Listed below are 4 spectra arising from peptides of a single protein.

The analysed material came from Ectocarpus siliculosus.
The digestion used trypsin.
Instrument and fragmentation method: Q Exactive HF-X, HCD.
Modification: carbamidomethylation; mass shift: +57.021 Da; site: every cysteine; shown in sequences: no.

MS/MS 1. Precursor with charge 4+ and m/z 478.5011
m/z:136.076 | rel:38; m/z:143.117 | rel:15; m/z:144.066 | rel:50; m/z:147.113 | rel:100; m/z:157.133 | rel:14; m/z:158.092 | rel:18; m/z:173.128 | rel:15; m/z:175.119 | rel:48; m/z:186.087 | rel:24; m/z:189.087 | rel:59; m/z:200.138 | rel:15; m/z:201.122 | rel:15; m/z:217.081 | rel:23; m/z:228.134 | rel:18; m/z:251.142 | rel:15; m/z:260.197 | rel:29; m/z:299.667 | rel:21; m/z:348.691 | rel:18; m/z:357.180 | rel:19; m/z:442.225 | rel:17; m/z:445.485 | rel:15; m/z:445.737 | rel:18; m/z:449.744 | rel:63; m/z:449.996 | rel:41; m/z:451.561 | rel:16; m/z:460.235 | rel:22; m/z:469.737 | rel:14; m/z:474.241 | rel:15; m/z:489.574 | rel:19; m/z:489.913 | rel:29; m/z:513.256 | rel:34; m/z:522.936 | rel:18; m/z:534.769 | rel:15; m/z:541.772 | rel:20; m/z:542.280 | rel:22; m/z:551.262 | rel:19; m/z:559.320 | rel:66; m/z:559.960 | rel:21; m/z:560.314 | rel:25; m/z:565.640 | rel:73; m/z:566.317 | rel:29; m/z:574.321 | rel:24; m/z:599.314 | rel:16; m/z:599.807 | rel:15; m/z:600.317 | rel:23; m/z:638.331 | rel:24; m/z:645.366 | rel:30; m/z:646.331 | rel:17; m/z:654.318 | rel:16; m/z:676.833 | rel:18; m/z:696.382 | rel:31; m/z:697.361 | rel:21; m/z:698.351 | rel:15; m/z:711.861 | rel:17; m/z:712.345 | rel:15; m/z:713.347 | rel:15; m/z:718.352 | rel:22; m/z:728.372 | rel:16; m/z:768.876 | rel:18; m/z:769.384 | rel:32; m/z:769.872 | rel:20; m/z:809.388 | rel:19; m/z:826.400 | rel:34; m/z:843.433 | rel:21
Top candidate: DTKRPDVQQFHNANIK (firm)
What each peak is: y1 (147.113) | int(NA-CO) (158.092) | int(NA) (186.087) | a2 (189.087) | int(VQ-CO) (200.138) | b2 (217.081) | int(VQ) (228.134) | b4++ (251.142) | y2 (260.197) | b5++ (299.667) | y6++ (348.691) | b6++ (357.180) | y15++++ (449.744) | y15++++ M+1 (449.996) | b11+++ (451.561) | prec-NH3++++ (474.241) | b12+++ (489.574) | b12+++ M+1 (489.913) | b13+++ (513.256) | y13+++ (522.936) | b9++ (534.769) | y9-NH3++ (541.772) | b14+++ (551.262) | y5 (559.320) | y14+++ (565.640) | y15+++ (599.314) | b10-NH3++ (599.807) | b11++ (676.833) | y6 (696.382) | b6 (713.347) | b13++ (769.384) | b14++ (826.400) | y7 (843.433)

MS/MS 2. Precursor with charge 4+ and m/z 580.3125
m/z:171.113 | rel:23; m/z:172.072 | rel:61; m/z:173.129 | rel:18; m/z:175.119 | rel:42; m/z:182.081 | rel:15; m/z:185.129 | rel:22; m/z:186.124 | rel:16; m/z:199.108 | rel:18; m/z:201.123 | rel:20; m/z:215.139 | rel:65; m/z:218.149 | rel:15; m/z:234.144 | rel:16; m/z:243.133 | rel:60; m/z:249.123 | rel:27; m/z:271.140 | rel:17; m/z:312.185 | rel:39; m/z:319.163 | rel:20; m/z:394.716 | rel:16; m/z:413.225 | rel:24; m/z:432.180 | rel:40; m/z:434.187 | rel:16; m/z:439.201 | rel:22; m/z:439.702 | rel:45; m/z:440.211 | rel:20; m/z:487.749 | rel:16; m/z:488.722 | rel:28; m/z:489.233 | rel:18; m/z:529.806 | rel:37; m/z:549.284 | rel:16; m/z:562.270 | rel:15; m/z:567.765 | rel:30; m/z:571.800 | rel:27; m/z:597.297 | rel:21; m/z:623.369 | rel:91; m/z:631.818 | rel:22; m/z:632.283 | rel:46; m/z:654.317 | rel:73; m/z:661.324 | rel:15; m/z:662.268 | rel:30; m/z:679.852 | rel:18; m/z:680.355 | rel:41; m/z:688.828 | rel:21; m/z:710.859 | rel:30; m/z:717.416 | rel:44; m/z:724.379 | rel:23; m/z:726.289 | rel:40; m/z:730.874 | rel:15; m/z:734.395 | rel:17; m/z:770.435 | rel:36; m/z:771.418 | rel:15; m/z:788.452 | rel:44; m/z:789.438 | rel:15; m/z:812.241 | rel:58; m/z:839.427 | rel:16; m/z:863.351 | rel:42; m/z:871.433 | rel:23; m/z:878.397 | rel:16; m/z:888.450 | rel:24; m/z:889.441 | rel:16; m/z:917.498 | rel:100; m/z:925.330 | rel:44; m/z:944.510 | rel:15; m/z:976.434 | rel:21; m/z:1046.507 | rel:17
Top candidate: RPDVQQFHNANIKFPLTHR (firm)
What each peak is: y1 (175.119) | y5++ (312.185) | y3 (413.225) | b10++ (597.297) | y5 (623.369) | b11++ (654.317) | b12++ (710.859) | b6 (724.379) | y6 (770.435) | b14-H2O++ (839.427) | b7 (871.433) | b15-NH3++ (888.450) | b16-H2O++ (944.510)

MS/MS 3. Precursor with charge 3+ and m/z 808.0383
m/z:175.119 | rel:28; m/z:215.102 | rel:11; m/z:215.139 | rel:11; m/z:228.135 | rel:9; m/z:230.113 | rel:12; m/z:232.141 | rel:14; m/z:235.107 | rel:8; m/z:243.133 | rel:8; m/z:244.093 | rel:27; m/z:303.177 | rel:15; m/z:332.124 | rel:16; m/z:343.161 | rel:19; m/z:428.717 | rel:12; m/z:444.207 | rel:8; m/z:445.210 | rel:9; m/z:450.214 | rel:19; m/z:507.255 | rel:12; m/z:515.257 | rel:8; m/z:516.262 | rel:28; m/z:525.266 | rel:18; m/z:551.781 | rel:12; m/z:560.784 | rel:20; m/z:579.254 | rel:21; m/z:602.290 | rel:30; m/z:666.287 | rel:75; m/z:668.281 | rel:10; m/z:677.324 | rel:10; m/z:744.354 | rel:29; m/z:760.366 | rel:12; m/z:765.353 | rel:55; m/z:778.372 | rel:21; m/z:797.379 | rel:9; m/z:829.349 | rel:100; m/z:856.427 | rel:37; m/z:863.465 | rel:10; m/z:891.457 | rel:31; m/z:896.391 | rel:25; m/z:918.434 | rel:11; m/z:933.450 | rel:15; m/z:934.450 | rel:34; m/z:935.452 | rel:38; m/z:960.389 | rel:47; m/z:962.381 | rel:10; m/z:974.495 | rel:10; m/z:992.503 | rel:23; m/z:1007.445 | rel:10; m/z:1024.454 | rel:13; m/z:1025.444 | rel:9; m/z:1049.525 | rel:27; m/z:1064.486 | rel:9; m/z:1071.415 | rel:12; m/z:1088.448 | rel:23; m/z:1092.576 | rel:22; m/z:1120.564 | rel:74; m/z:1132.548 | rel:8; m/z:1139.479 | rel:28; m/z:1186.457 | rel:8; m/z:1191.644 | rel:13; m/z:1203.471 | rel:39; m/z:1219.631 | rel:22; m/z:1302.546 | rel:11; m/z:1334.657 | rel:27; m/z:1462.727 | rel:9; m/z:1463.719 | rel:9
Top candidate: EYRDLTLTGAVDQMYSEM[+15.9949]AGR (firm)
What each peak is: y1 (175.119) | int(VD) (215.102) | int(LT) (215.139) | int(GAV) (228.135) | int(TGA) (230.113) | y2 (232.141) | int(DQ) (244.093) | y3 (303.177) | int(VDQ) (343.161) | y4 (450.214) | y5-CH4SO (515.257) | b9-H2O++ (516.262) | b9++ (525.266) | b10-H2O++ (551.781) | b10++ (560.784) | y5 (579.254) | y6-CH4SO (602.290) | y6 (666.287) | b5 (677.324) | b6-H2O (760.366) | y7-CH4SO (765.353) | b6 (778.372) | b14++ (797.379) | y7 (829.349) | a7 (863.465) | b7 (891.457) | y8-CH4SO (896.391) | y8 (960.389) | b8-H2O (974.495) | b8 (992.503) | y9-CH4SO (1024.454) | b9 (1049.525) | y9-NH3 (1071.415) | y9 (1088.448) | b10 (1120.564) | y10-CH4SO (1139.479) | y10-NH3 (1186.457) | y10 (1203.471) | b11 (1219.631) | y11 (1302.546) | b12 (1334.657) | b13 (1462.727) | b13 M+1 (1463.719)

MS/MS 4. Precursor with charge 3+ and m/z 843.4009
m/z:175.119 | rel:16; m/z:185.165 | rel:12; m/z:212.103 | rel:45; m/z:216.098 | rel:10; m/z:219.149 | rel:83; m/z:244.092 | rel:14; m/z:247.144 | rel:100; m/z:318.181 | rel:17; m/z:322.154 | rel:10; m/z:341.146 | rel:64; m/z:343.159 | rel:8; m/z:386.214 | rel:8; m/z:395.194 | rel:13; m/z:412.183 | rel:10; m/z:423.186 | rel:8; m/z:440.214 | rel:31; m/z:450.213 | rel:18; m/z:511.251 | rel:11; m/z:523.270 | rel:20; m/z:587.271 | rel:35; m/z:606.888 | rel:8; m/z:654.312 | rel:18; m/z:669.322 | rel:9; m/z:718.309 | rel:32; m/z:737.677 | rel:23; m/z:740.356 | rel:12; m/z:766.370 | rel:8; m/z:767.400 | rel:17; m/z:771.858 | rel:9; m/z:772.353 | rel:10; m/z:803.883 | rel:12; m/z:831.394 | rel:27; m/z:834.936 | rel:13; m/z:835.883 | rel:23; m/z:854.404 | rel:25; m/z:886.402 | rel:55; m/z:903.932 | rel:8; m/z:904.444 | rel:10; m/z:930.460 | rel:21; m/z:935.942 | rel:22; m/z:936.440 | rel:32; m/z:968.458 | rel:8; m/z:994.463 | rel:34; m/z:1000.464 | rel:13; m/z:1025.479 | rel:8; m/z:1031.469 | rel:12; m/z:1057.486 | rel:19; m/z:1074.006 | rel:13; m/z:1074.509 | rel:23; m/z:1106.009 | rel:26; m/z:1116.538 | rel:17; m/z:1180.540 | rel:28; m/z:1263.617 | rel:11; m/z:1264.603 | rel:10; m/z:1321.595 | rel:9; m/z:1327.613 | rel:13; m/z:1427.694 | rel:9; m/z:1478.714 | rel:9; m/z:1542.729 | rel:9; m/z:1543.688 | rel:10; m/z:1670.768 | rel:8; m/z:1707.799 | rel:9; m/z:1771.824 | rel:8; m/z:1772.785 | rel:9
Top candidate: VFAPNEVTGASQFWYLMHQM[+15.9949]R (firm)
What each peak is: y1 (175.119) | int(PN) (212.103) | int(SQ) (216.098) | a2 (219.149) | int(NE) (244.092) | b2 (247.144) | b3 (318.181) | y2 (322.154) | int(PNE) (341.146) | int(NEV) (343.159) | y3-CH4SO (386.214) | int(APNE) (412.183) | int(PNEV) (440.214) | y3 (450.213) | y4-CH4SO (523.270) | y4 (587.271) | y5-CH4SO (654.312) | y5 (718.309) | y18+++ (737.677) | b7-NH3 (740.356) | y6-CH4SO (767.400) | y11++ (771.858) | y11++ M+1 (772.353) | y13-CH4SO++ (803.883) | y6 (831.394) | y13++ (835.883) | y14-CH4SO++ (854.404) | y14++ (886.402) | y7-CH4SO (930.460) | y15++ (935.942) | y15++ M+1 (936.440) | y16-CH4SO++ (968.458) | y7 (994.463) | y16++ (1000.464) | y17-CH4SO++ (1025.479) | b18-NH3++ (1031.469) | y17++ (1057.486) | y18-CH4SO++ (1074.006) | y18-CH4SO++ M+1 (1074.509) | y18++ (1106.009) | y8-CH4SO (1116.538) | y8 (1180.540) | y9-CH4SO (1263.617) | prec++ (1264.603) | y9 (1327.613) | y13 (1670.768) | y14-CH4SO (1707.799) | y14 (1771.824)

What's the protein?
Ribosomal protein L18 (Esi_0321_0011, D8LL36).

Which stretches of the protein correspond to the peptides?
VFAPNEVTGASQFWYLMHQMR (90-110), EYRDLTLTGAVDQMYSEMAGR (154-174), DTKRPDVQQFHNANIK (194-209), RPDVQQFHNANIKFPLTHR (197-215).

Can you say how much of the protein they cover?
The coverage comes to 64 of 238 residues, or 27%.